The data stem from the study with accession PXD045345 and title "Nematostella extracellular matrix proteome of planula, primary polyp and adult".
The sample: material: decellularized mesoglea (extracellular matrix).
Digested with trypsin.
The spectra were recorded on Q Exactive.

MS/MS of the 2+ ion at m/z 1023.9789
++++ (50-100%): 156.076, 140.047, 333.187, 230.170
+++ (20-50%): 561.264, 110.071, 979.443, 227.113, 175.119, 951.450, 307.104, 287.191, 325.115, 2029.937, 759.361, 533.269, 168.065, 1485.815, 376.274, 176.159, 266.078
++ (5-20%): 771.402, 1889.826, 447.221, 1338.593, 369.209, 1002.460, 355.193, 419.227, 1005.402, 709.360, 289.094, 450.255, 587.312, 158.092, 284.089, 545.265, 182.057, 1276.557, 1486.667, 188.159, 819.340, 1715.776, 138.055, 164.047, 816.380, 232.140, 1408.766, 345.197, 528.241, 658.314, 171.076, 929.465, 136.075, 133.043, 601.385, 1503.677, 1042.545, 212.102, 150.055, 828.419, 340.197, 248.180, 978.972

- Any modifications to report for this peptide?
  Yes, the peptide is modified: a TMT 6/10/11-plex tag on the N-terminus, carbamidomethylation on C2 and carbamidomethylation on C11.

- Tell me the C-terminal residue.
  Arginine [R].

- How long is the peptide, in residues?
  It contains 17 residues.

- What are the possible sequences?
  [+229.1629]-GC[+57.0215]NPLGTIGEC[+57.0215]NPDTGR, high

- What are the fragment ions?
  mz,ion
133.043,imm. C(cam)
158.092,y1-NH3+
175.119,y1+
230.170,intact tag
232.140,y2+
287.191,b1+
333.187,y3+
369.209,internal PLGT
419.227,a2+
447.221,b2+
528.241,y5-NH3+
533.269,a3+
545.265,y5+
561.264,b3+
658.314,b4+
771.402,b5+
819.340,y7+
828.419,b6+
929.465,b7+
1005.402,y9+
1042.545,b8+
1276.557,y12+

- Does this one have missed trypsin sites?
  Zero.